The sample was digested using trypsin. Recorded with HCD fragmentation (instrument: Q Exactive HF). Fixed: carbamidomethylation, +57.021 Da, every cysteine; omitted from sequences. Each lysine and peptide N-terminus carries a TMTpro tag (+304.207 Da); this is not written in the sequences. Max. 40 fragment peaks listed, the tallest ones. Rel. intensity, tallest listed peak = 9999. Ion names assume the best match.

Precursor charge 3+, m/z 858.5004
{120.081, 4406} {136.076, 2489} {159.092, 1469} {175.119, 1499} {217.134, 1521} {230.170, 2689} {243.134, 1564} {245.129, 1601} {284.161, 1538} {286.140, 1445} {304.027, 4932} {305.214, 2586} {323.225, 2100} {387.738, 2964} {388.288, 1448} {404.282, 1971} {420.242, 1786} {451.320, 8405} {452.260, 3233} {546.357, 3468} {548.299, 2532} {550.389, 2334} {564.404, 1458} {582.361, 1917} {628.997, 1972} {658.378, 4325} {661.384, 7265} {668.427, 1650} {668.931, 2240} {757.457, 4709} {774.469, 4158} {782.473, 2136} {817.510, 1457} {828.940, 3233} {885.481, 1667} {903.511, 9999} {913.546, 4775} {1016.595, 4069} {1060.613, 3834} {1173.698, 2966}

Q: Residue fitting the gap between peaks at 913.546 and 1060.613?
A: Peak-to-peak difference 147.067; matches phenylalanine (F), residue mass 147.068.

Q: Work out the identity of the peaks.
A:
120.081: imm(F)
175.119: y1
243.134: internal-LE
284.161: internal-VPS
286.140: internal-IGD
305.214: cleaved tag
420.242: b1
548.299: b2
661.384: b3
757.457: y7
774.469: b4
903.511: b5
913.546: y9
1016.595: b6
1060.613: y10
1173.698: y11

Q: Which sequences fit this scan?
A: DQLLELIGDVIFGVPSVIVSR, 0.99

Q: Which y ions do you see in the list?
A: y1, y7, y9, y10 and y11.

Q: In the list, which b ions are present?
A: b1, b2, b3, b4, b5 and b6.

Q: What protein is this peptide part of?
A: Carboxylesterase 1E (Ces1e, Q63108), residues 413 to 433 (other genes whose proteins hold it: 1).

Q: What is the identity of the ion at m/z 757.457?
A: m/z 757.457 is due to y7, that is, the last 7 residues (PSVIVSR), charge 1+.